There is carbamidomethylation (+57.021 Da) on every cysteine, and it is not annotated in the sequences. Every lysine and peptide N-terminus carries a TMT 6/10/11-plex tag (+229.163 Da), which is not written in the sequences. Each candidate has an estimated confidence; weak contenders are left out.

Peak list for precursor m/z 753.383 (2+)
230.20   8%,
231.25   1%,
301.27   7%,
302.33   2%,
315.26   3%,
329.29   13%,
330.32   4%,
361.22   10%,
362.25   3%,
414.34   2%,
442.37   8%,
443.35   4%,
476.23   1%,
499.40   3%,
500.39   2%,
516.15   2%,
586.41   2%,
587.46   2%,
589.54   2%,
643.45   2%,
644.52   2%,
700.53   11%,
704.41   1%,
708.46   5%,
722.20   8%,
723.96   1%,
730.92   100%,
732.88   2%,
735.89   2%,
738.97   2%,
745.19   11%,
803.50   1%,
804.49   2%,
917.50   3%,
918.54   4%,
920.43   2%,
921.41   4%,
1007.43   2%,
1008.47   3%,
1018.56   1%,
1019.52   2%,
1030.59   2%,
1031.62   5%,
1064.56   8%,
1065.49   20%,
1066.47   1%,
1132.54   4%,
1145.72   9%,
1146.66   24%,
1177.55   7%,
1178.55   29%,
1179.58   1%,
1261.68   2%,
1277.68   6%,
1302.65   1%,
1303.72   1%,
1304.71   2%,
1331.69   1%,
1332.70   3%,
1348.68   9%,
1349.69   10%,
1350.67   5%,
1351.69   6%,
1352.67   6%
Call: VLGSDTNCSAPR
Certainty: secure
Molecular formula: C58[13C]4H105N18[15N]O22S
Calculated mass: 1504.7507 Da
Organism: Homo sapiens
Observed mass: 1504.751 Da
Stretches of unproven order: D5-P11
Ion assignments: 920.43 y(8), 1064.56 y(10), 1177.55 y(11), 329.29 b(1), 442.37 b(2), 499.40 b(3), 586.41 b(4), 1331.69 b(11), 1145.72 b(9)-H2O, 1146.66 b(9)-NH3, 301.27 a(1)

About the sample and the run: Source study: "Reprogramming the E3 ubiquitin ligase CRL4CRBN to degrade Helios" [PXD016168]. Taxon: Homo sapiens. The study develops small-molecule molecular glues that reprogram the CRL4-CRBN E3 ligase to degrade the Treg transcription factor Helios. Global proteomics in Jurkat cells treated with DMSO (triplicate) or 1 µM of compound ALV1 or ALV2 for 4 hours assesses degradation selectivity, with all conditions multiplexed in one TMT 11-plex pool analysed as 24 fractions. The sample: run type: fraction series; strain: Jurkat; material: cells; health: T-cell acute lymphoblastic leukemia cell line; time: 4 hours; tmt channels: vehicle (DMSO) x3, ALV1 1 µM, ALV2 1 µM; fraction: 10. enzyme=trypsin. The instrument in this experiment was Orbitrap Fusion Lumos; ions were fragmented by CID. MS2 resolution: low (0.5 m/z tolerance).